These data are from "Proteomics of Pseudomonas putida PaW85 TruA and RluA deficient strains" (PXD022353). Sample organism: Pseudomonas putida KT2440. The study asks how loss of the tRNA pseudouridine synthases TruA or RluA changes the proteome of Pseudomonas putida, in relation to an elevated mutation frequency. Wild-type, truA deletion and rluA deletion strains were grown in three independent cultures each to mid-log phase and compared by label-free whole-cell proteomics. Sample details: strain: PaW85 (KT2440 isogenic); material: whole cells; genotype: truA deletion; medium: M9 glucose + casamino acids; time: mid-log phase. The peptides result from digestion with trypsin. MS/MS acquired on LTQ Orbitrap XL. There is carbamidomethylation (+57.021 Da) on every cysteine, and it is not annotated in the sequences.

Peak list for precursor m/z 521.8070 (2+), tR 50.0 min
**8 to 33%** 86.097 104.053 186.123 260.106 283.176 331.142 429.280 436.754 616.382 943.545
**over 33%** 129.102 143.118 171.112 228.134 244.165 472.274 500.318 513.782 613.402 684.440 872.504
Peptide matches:
#1 VAGMAIAGKPK (high)
PTMs: none
Formula: C46H83N13O12S
Explained intensity: 92%
Bonds covered: 8 of 10
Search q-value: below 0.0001
Organism: Pseudomonas putida
Marked peaks: 244.165 (y2), 429.280 (y4), 500.318 (y5), 613.402 (y6), 684.440 (y7), 872.504 (y9), 436.754 (y9 2+), 943.545 (y10), 472.274 (y10 2+), 171.112 (b2), 228.134 (b3), 129.102 (y1-H2O), 143.118 (a2), 186.123 (GK internal), 260.106 (AGM internal), 283.176 (GKP internal), 331.142 (AGMA internal), 86.097 (immonium L/I), 104.053 (immonium M)